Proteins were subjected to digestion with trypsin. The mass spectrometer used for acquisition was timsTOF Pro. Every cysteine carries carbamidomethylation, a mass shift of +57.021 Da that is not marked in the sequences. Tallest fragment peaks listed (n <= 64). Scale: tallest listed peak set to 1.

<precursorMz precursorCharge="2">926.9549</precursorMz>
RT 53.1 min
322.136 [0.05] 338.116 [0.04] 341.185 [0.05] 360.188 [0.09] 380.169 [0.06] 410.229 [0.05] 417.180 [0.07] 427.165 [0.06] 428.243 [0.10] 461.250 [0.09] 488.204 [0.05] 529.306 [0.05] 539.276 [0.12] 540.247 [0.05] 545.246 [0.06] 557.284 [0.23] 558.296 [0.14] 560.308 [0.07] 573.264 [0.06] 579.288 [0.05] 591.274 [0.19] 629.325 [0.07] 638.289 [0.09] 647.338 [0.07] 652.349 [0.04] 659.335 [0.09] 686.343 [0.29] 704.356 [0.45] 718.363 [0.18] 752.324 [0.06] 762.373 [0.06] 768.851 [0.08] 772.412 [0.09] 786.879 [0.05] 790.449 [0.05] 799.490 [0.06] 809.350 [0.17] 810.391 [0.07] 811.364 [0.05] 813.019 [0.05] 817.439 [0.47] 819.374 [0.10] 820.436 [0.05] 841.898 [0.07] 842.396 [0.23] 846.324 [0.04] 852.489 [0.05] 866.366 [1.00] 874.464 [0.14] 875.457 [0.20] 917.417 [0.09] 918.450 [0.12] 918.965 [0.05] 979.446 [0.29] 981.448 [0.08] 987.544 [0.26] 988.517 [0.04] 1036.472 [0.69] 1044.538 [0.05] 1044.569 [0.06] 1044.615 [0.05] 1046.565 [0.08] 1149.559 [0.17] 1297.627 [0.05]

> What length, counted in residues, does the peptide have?
Residue count: 19.

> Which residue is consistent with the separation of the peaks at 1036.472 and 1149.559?
The gap amounts to 113.087; the matching residue is leucine or isoleucine (L/I) at residue mass 113.084.

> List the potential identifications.
AVIGSEFIGIGGNYDGAGR
Probability correct: 99%
Competing matches: none found

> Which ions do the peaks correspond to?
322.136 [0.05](?) 338.116 [0.04](?) 341.185 [0.05](?) 360.188 [0.09](?) 380.169 [0.06](?) 410.229 [0.05](b5-18) 417.180 [0.07](?) 427.165 [0.06](?) 428.243 [0.10](b5) 461.250 [0.09](?) 488.204 [0.05](?) 529.306 [0.05](?) 539.276 [0.12](b6-18) 540.247 [0.05](?) 545.246 [0.06](?) 557.284 [0.23](b6) 558.296 [0.14](?) 560.308 [0.07](?) 573.264 [0.06](?) 579.288 [0.05](?) 591.274 [0.19](?) 629.325 [0.07](?) 638.289 [0.09](y6) 647.338 [0.07](?) 652.349 [0.04](?) 659.335 [0.09](?) 686.343 [0.29](b7-18) 704.356 [0.45](b7) 718.363 [0.18](?) 752.324 [0.06](y7) 762.373 [0.06](?) 768.851 [0.08](?) 772.412 [0.09](?) 786.879 [0.05](?) 790.449 [0.05](?) 799.490 [0.06](?) 809.350 [0.17](y8) 810.391 [0.07](?) 811.364 [0.05](?) 813.019 [0.05](?) 817.439 [0.47](b8) 819.374 [0.10](?) 820.436 [0.05](?) 841.898 [0.07](y17^2) 842.396 [0.23](?) 846.324 [0.04](?) 852.489 [0.05](?) 866.366 [1.00](y9) 874.464 [0.14](b9) 875.457 [0.20](?) 917.417 [0.09](?) 918.450 [0.12](p-17^2) 918.965 [0.05](?) 979.446 [0.29](y10) 981.448 [0.08](?) 987.544 [0.26](b10) 988.517 [0.04](?) 1036.472 [0.69](y11) 1044.538 [0.05](?) 1044.569 [0.06](b11) 1044.615 [0.05](?) 1046.565 [0.08](?) 1149.559 [0.17](y12) 1297.627 [0.05](?)

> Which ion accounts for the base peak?
m/z 866.366 is assigned as y9, that is, the last 9 residues (GGNYDGAGR), charge 1+.